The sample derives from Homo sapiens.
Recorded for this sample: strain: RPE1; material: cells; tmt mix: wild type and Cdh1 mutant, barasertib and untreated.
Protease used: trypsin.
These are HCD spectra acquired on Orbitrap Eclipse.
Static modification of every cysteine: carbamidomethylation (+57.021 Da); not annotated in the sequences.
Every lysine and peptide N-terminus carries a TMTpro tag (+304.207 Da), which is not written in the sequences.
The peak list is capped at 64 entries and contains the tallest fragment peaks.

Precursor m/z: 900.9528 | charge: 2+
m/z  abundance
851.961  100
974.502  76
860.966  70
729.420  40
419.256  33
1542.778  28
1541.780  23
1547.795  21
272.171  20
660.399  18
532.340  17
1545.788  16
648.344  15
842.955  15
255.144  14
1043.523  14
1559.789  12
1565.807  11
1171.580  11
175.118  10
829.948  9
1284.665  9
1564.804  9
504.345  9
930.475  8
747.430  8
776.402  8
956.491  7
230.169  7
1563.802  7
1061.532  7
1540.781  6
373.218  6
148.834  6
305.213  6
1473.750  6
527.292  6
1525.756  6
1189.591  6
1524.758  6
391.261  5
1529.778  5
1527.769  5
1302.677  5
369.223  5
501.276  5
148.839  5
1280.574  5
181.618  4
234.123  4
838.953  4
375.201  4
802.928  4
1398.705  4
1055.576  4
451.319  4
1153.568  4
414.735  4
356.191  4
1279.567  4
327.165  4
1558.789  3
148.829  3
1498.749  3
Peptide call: NLQS(+79.97)PTQFQTPR (high, 98%)
Chemical formula: C69[13C]7H123N20[15N]2O26P
Calculated monoisotopic mass: 1799.8892 Da
Intensity explained: 54%
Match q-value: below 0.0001
From protein: Serine/threonine-protein kinase ULK1 (ULK1, O75385)
Protein's organism: Homo sapiens
Precursor neutral mass: 1799.891 Da
Peak assignments: 175.118 y1+, 255.144 y2-NH3+, 272.171 y2+, 305.213 intact tag, 327.165 internal-PTQ, 356.191 y3-NH3+, 373.218 y3+, 391.261 a1+, 419.256 b1+, 501.276 y4+, 504.345 a2+, 532.340 b2+, 648.344 y5+, 660.399 b3+, 729.420 b4-H3PO4+, 776.402 y6+, 851.961 p-H3PO4++, 956.491 y8-H2O+, 974.502 y8+, 1043.523 y9-H3PO4+, 1055.576 b7-H3PO4+, 1171.580 y10-H3PO4+, 1284.665 y11-H3PO4+